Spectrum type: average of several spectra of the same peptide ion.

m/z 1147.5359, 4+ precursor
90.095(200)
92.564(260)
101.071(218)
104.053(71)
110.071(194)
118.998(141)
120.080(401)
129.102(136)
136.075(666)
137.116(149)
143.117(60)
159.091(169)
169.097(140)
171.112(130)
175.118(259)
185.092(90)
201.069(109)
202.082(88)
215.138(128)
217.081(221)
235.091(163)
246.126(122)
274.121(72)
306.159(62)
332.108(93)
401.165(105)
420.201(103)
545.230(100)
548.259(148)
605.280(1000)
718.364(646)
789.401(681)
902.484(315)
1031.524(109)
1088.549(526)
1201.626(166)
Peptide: SNQNTC[Carbamidomethyl]IN[Deamidated]QMPCVSLGEPVERGDVLADGPSTDLGELALGQNMR
Match confidence: 70%
Runners-up: SNQN[Deamidated]TC[Carbamidomethyl]INQMPCVSLGEPVERGDVLADGPSTDLGELALGQNMR (confidence 15%)
The peaks do not settle the modification site.
Protein match: DNA-directed RNA polymerase subunit beta (rpoB, P0A8V2)
Fragment matches (first sequence): 605.280 = y5, 789.401 = y7, 718.364 = y6, 1088.549 = y10, 902.484 = y8, 175.118 = y1, 217.081 = int TD, 101.071 = Imm-Q, 1201.626 = y11, 548.259 = y4, 171.112 = int LG, 246.126 = int C[Carbamidomethyl]I-CO, 1031.524 = y9, 201.069 = int PC, 401.165 = int PSTD, 420.201 = y3, 545.230 = b5, 332.108 = int MPC, 185.092 = int PS, 202.082 = b2, 274.121 = int C[Carbamidomethyl]I, 104.053 = Imm-M, 306.159 = y2, 143.117 = int LG-CO

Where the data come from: Sample species: Escherichia coli. Spectra were acquired by HCD fragmentation.